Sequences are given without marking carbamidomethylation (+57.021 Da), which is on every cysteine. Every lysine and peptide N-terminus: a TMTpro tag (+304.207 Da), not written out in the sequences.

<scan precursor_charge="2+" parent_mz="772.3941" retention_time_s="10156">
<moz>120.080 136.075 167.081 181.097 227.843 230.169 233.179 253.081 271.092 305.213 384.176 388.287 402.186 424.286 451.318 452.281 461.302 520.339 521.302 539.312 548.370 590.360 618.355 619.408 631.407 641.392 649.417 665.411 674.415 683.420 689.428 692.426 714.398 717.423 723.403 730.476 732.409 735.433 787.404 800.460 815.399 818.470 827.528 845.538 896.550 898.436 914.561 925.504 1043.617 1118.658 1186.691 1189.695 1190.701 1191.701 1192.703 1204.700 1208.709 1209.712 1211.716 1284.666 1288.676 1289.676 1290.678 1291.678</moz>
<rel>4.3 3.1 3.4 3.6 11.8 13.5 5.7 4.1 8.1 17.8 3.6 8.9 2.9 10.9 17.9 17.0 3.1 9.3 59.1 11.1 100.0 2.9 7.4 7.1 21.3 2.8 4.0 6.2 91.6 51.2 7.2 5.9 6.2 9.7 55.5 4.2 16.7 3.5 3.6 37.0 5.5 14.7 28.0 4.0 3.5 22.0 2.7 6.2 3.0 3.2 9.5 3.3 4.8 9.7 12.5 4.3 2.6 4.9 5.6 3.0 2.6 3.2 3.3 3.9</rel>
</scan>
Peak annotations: 451.32 is y1 +K | 548.37 is y2 +P | 925.50 is y5 +PVT(ph) | 452.28 is b1 +F | 815.40 is b4 +S(ph)PV | 631.41 is y3-H3PO4 | 730.48 is y4-H3PO4 | 827.53 is y5-H3PO4 | 521.30 is b2-H3PO4 | 618.36 is b3-H3PO4 | 717.42 is b4-H3PO4 | 898.44 is b5-H3PO4 | 424.29 is a1 | 787.40 is a4 | 723.40 is prec-H3PO4++ | 120.08 is imm F | 305.21 is tag ion
Peptide matches:
* FS(ph)PVT(ph)PK [0.99]
Modifications: phosphorylation on S2 and phosphorylation on T5
Chemical formula: C53[13C]14H110N10[15N]4O22P2
Calculated monoisotopic mass: 1542.7745 Da
Precursor error: -0.6 ppm
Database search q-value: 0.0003
Source protein: Zyxin (ZYX, Q15942)
Neutral mass: 1542.774 Da

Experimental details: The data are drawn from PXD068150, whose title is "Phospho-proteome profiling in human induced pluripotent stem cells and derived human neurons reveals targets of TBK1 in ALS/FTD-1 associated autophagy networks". Sampled organism(s): Homo sapiens. The protease used was trypsin. MS/MS fragmentation: HCD.